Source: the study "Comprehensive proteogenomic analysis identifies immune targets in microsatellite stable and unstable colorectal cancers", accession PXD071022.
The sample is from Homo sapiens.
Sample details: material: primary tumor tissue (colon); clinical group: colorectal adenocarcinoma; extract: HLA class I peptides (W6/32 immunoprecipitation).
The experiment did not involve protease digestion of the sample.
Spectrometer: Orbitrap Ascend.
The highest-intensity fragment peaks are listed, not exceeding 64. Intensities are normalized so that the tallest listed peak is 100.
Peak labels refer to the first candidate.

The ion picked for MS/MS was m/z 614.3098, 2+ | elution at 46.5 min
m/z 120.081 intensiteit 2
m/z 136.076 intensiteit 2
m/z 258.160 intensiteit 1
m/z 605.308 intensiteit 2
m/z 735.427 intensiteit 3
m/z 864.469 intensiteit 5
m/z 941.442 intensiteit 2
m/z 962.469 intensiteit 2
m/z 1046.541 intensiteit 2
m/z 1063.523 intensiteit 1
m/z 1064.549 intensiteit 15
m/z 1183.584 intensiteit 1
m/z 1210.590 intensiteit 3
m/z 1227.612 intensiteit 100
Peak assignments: y5 735.43, y6 +E 864.47, b8 1046.54, y7-17 962.47, y8-17 1063.52, p-18^2+ 605.31, p 1227.61, imm. F 120.08, imm. Y 136.08
Assignment: FTDELRQRY
Estimated confidence: 90%
Modified residues: none
Chemical formula: C54H82N16O17
Theoretical neutral mass: 1226.6044 Da
Mass error: +0.5 ppm
Organism: Homo sapiens
Observed mass: 1226.605 Da
Order not fixed by the main ion series: F1-D3, L5-R8